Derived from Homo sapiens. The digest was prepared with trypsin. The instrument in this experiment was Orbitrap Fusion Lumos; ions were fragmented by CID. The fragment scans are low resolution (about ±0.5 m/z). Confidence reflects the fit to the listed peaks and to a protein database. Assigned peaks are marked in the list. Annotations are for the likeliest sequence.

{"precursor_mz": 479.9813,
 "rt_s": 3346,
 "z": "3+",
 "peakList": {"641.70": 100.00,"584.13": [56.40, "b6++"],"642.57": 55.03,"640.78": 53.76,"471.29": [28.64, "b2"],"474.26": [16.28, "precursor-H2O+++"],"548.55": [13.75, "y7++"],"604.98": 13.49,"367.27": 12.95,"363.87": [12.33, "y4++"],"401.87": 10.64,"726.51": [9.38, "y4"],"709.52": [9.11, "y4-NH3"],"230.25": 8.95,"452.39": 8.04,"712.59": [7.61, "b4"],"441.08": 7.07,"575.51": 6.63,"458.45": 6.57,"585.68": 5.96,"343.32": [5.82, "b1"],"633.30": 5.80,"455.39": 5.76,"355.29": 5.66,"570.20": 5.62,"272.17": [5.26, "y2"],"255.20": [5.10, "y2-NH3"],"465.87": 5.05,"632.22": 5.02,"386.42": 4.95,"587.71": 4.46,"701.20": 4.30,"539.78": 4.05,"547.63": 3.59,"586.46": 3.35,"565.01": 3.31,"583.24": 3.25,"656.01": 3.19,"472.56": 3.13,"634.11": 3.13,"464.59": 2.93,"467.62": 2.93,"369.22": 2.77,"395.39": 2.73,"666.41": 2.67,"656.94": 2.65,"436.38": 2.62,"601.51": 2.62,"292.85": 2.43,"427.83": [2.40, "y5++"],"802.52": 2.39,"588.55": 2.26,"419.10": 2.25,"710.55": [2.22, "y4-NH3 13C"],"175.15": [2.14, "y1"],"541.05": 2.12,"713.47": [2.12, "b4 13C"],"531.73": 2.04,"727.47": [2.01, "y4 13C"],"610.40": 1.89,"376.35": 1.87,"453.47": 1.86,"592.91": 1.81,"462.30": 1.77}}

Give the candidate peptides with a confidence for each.
[TMT6plex]-LQLQPK[TMT6plex]PR
Estimated confidence: 0.99

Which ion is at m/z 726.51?
m/z 726.51, ion y4, the last 4 residues (PKPR), charge 1+.

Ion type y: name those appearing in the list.
y1, y2, y4, y5 and y7.